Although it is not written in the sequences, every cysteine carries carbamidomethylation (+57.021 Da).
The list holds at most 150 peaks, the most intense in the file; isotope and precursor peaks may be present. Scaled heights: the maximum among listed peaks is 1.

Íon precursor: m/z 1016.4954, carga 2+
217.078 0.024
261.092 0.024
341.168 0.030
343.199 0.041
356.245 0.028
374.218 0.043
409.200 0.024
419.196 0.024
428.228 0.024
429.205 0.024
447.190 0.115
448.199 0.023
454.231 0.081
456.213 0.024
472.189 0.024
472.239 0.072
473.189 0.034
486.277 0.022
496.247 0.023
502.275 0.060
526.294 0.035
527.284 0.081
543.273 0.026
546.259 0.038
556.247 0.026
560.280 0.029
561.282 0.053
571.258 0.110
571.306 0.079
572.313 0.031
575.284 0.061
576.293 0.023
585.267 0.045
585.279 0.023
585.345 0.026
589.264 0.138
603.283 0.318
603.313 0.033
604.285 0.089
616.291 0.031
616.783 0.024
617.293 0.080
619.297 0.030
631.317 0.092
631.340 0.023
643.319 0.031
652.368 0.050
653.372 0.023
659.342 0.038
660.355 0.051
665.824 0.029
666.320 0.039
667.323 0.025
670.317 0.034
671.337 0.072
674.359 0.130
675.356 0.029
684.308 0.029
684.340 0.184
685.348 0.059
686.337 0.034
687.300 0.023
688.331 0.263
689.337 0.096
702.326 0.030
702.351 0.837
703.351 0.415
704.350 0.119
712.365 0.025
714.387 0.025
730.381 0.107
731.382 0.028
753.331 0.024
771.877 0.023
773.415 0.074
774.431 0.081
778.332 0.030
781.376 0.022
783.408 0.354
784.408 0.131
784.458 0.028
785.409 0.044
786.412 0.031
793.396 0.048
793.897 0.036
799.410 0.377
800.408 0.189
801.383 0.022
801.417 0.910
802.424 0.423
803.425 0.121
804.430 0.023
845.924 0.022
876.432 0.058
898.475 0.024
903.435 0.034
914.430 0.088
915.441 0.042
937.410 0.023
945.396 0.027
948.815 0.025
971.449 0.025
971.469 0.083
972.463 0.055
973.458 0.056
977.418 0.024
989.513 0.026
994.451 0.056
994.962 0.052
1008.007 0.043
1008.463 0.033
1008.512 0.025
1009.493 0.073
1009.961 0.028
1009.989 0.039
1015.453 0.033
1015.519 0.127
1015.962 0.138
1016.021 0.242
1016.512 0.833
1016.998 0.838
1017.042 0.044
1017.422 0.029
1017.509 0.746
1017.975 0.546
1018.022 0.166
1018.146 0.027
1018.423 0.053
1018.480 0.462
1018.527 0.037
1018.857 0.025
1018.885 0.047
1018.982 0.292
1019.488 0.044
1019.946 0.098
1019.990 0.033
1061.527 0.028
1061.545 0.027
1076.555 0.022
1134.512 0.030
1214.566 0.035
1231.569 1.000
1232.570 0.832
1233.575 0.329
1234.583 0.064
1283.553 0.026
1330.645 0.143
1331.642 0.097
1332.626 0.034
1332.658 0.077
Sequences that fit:
* AALSEMVVPYGDPAEQQAR, probability 0.99
Elemental formula: C87H138N24O30S
Theoretical neutral mass: 2030.9731 Da
Explained intensity: 50%
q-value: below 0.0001
Precursor neutral mass: 2030.976 Da
Residues whose order the peaks leave open: A1-S4, Q17-R19
Assigned peaks: y3+ +QAR (374.218), y4+ +Q (502.275), y5+ +E (631.317), y7+ +PA (799.410), y8+ +D (914.430), y9+ +G (971.449), y10+ +Y (1134.512), y11+ +P (1231.569), y11++ (616.291), y12++ +V (665.824), b4+ (343.199), b5+ +E (472.239), b6+ +M (603.283), b7+ +V (702.351), b8+ +V (801.417), b9+ +P (898.475), b10+ +Y (1061.527), b13+ +GDP (1330.645), y11-NH3+ (1214.566), y14-H2O++ (771.877), b5-H2O+ (454.231), b6-H2O+ (585.267), b7-H2O+ (684.340), b8-H2O+ (783.408), a6+ (575.284), a7+ (674.359), int EM (261.092), int SEMV (447.190), b6+ iso1 (604.285), y12++ iso1 (666.320), a7+ iso1 (675.356), b7-H2O+ iso1 (685.348), b7+ iso1 (703.351), b7+ iso2 (704.350), b8-H2O+ iso1 (784.408), b8-H2O+ iso2 (785.409), b8-H2O+ iso3 (786.412), y7+ iso1 (800.408), b8+ iso1 (802.424), b8+ iso2 (803.425), b8+ iso3 (804.430), y8+ iso1 (915.441), y11+ iso1 (1232.570), y11+ iso2 (1233.575), y11+ iso3 (1234.583), b13+ iso1 (1331.642)

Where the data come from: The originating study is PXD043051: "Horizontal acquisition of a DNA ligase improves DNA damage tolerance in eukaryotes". Species sampled: Adineta vaga. Protease used: trypsin. Measurements were performed with timsTOF Pro as the instrument.